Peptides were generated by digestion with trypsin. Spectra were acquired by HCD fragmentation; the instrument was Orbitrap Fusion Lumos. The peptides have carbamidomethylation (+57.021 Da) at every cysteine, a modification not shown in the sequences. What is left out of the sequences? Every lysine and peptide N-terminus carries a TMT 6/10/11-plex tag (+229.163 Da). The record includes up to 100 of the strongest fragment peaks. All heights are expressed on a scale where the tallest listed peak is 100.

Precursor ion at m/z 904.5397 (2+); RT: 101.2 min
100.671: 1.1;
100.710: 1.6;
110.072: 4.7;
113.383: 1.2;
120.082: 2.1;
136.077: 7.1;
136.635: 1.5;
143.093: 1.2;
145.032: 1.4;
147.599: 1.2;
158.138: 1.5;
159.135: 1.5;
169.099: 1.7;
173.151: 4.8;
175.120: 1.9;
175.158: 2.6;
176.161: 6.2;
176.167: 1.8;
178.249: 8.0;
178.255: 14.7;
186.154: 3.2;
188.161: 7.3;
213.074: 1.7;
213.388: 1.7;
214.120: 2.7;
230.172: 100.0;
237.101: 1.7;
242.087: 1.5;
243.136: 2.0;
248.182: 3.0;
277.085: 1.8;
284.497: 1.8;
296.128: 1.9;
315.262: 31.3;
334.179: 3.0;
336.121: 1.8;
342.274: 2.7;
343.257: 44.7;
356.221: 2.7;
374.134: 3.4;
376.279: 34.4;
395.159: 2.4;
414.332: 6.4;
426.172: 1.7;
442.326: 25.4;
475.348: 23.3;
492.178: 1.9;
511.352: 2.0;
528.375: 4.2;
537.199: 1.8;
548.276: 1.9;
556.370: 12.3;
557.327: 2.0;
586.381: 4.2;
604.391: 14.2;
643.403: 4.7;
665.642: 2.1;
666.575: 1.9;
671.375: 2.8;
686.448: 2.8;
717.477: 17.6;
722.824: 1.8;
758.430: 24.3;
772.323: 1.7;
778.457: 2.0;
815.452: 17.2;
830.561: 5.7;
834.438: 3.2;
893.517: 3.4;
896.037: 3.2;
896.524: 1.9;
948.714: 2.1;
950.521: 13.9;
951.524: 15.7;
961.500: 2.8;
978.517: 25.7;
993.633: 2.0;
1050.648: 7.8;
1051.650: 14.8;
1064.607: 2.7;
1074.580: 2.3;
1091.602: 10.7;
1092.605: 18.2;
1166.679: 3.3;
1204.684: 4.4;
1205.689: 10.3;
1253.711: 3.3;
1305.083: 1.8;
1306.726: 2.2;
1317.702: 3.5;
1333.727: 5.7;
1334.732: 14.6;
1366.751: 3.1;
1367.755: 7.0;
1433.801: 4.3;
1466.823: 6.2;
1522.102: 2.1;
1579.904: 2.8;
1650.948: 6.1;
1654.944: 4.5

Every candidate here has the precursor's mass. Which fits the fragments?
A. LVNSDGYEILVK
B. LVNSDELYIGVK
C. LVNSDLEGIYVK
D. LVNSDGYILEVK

D
How many b and y ions does each candidate match? 14 for A, 10 for B, 10 for C and 18 for D.

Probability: 0.99
Peak assignments:
m/z 230.172: cleaved tag
m/z 343.257: b1
m/z 376.279: y1
m/z 315.262: a1
m/z 978.517: b7
m/z 442.326: b2
m/z 758.430: b5
m/z 475.348: y2
m/z 717.477: y4
m/z 815.452: b6
m/z 951.524: a7 M+1
m/z 604.391: y3
m/z 950.521: a7
m/z 556.370: b3
m/z 1091.602: b8
m/z 1050.648: y7
m/z 136.077: Y immonium
m/z 414.332: a2
m/z 1333.727: b10
m/z 830.561: y5
m/z 643.403: b4
m/z 1204.684: b9
m/z 586.381: y3-H2O
m/z 528.375: a3
m/z 374.134: internal NSDG
m/z 1366.751: y10
m/z 334.179: internal GYI
m/z 214.120: internal VN
m/z 356.221: internal ILE
m/z 1074.580: b8-NH3
m/z 993.633: y6
m/z 243.136: internal LE
m/z 336.121: internal DGY